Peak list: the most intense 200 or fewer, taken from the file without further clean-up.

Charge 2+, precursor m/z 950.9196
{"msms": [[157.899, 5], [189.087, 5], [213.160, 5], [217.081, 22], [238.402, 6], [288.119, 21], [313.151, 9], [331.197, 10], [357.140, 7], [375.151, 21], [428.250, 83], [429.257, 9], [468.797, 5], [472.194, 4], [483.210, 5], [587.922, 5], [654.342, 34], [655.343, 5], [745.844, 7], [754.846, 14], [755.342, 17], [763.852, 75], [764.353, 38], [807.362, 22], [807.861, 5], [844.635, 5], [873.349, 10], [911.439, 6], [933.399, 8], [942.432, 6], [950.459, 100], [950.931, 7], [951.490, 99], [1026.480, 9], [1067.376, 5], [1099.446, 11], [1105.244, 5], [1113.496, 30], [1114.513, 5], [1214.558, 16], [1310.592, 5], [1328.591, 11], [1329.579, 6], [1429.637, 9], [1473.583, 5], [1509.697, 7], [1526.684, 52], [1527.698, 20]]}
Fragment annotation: {"331.197": "y3 +PSK", "428.250": "y4 +P", "654.342": "y6 +PE", "911.439": "y8 +EQ", "1026.480": "y9 +D", "1113.496": "y10 +S", "1214.558": "y11 +T", "1328.591": "y12 +N", "1429.637": "y13 +T", "1526.684": "y14 +P", "763.852": "y14²⁺", "807.362": "y15²⁺ +S", "217.081": "b2 +SE", "288.119": "b3 +A", "375.151": "b4 +S", "472.194": "b5 +P", "1473.583": "b14", "1310.592": "y12-H2O", "1509.697": "y14-NH3", "754.846": "y14-H2O²⁺", "755.342": "y14-NH3²⁺", "357.140": "b4-H2O", "189.087": "a2", "313.151": "int PTN", "429.257": "y4 iso1", "655.343": "y6 iso1", "764.353": "y14²⁺ iso1", "807.861": "y15²⁺ iso1", "1527.698": "y14 iso1"}
Suggested sequence: SEASPTNTSDEQPEPPSK (0.99)
PTMs: none
Molecular formula: C77H121N21O35
Theoretical neutral mass: 1899.8334 Da
Precursor mass error: -4.6 ppm
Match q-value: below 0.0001
Species: Cricetulus griseus
Measured neutral mass: 1899.825 Da
Order taken from the database: S1-E2, E11-Q12, P13-E14, P16-K18

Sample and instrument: The sample was obtained from Cricetulus griseus. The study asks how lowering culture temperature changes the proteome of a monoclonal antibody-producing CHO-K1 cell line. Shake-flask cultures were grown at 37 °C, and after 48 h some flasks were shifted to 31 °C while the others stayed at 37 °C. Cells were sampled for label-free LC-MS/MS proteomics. Sample details: strain: CHO-K1 (monoclonal antibody producing); material: cells; medium: SFM-II; treatment: 37 °C (no shift). Protease for the digest: trypsin. Acquired on Orbitrap Eclipse with HCD.